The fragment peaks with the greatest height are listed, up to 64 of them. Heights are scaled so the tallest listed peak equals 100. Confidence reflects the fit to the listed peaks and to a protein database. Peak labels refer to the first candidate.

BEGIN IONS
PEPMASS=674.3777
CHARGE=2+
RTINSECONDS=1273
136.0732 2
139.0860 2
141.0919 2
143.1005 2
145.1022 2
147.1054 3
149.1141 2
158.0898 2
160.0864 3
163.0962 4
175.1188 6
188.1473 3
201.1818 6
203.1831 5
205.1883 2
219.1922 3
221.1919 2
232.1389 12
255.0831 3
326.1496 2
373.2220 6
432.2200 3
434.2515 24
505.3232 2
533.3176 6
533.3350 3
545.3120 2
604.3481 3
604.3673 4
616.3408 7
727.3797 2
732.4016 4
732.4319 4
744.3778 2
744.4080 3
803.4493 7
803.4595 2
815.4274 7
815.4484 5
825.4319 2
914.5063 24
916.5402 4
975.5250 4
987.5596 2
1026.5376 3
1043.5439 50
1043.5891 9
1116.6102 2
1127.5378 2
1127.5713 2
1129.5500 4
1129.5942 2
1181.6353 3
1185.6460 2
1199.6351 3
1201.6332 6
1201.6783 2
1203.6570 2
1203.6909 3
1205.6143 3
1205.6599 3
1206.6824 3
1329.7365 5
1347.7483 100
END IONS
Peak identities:
ion	m/z
y1 +R	175.1188
y2 +G	232.1389
y4 +AE	432.2200
y5 +L	545.3120
y6 +A	616.3408
y7 +Q	744.4080
y8 +A	815.4274
y9 +V	914.5063
b1 +[+304.2054]-E	434.2515
b2 +V	533.3176
b3 +A	604.3673
b4 +Q	732.4319
b5 +A	803.4595
b6 +L	916.5402
b7 +A	987.5596
b8 +E	1116.6102
y1-NH3	158.0898
y7-NH3	727.3797
a2	505.3232
p	1347.7483
First choice: [+304.2054]-EVAQALAEGR
Probability correct: 99%
Modified residues: an iTRAQ 8-plex tag on the N-terminus
Molecular formula: C50[13C]7H98N17[15N]O19
Precursor mass error: -3.9 ppm
Backbone bonds with an ion: 9 of 9
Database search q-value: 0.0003
Protein match: Chemotaxis protein (TEU_00005, A0A097QWT6)
Species: Thermococcus eurythermalis

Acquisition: Taxonomy: Thermococcus eurythermalis. The sample: strain: A501; material: cells; medium: Thermococcales rich medium; genome: CP008887-CP008888. Protease: trypsin. Analysis was carried out on TripleTOF 5600.